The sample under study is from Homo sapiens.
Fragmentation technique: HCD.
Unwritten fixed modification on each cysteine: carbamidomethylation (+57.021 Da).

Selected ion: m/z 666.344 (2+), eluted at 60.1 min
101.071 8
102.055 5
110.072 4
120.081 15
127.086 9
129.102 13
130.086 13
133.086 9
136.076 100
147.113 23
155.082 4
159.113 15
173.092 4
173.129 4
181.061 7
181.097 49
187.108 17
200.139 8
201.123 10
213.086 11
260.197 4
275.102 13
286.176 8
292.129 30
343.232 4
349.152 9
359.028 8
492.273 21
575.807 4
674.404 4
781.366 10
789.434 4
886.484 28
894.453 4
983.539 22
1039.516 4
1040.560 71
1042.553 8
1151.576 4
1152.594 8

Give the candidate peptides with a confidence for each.
YQGPPDTAEIIK, probability 0.99

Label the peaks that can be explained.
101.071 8 imm(Q)
102.055 5 imm(E)
110.072 4 ?
120.081 15 ?
127.086 9 internal GP-CO
129.102 13 y_1-H2O+
130.086 13 y_1-NH3+
133.086 9 ?
136.076 100 imm(Y)
147.113 23 y_1+
155.082 4 internal GP
159.113 15 ?
173.092 4 internal TA
173.129 4 ?
181.061 7 ?
181.097 49 ?
187.108 17 ?
200.139 8 ?
201.123 10 ?
213.086 11 internal PD
260.197 4 y_2+
275.102 13 b_2-NH3+
286.176 8 ?
292.129 30 b_2+
343.232 4 ?
349.152 9 b_3+
359.028 8 ?
492.273 21 y_9++
575.807 4 y_11-H2O++
674.404 4 y_6+
781.366 10 ?
789.434 4 y_7+
886.484 28 y_8+
894.453 4 ?
983.539 22 y_9+
1039.516 4 ?
1040.560 71 y_10+
1042.553 8 ?
1151.576 4 ?
1152.594 8 ?

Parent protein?
Alpha-ketoglutarate dehydrogenase component 4 (KGD4, P82909), residues 67 to 78.